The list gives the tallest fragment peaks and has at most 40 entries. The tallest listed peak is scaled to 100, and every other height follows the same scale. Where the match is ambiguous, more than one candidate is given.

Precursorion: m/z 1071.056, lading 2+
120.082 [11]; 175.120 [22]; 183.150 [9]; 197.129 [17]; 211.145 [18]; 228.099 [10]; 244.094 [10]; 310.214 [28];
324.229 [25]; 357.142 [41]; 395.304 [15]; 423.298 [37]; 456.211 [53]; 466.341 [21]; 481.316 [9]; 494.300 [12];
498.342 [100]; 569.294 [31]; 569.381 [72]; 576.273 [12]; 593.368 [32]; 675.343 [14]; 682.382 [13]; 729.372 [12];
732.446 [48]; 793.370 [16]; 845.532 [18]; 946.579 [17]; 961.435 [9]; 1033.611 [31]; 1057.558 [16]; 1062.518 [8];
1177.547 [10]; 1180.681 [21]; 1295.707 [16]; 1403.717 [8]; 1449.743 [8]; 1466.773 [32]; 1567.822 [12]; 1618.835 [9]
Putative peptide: VPIIC[+47.9847]TGNDFSTLYAPLIR
Confidence: fairly confident
Backbone bonds with an ion: 14 of 18
Measured neutral mass: 2140.097 Da
Residues the ladder does not order: V1-P2, G7-N8, P16-I18
Marked peaks:
120.08,Imm-F
175.12,y1+
183.15,int. PI-CO
197.13,b2+
211.15,int. PI
310.21,b3+
324.23,int. PII
395.30,a4+
423.30,b4+
481.32,y4-NH3+
498.34,y4+
569.38,y5+
576.27,int. PIIC[+47.9847]T
675.34,b6+
732.45,y6+
845.53,y7+
946.58,y8+
961.44,b9+
1033.61,y9+
1180.68,y10+
1295.71,y11+
1449.74,y13-NH3+
1466.77,y13+
1567.82,y14+

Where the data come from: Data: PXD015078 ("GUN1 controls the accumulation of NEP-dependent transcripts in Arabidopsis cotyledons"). The sample analysed here came from Arabidopsis thaliana. Soluble protein extracts from 6-day-old seedlings grown on plates with or without the plastid translation inhibitor lincomycin were analysed by DDA proteomics to find chloroplast transit peptide fragments. Wild type and gun1 mutants were compared; the runs here are wild type (Col-0) only. Soluble proteins from ground 6 DAS seedlings in HEPES buffer, short SDS-PAGE, in-gel trypsin digestion; nanoLC on a 40 cm C18 column, 60 min gradient, Q Exactive HF DDA (top 30). Sample conditions: strain: Col-0; genotype: wild type; material: seedlings (cotyledons); treatment: none (no lincomycin); time: 6 days after sowing; extract: soluble protein fraction. enzyme=trypsin.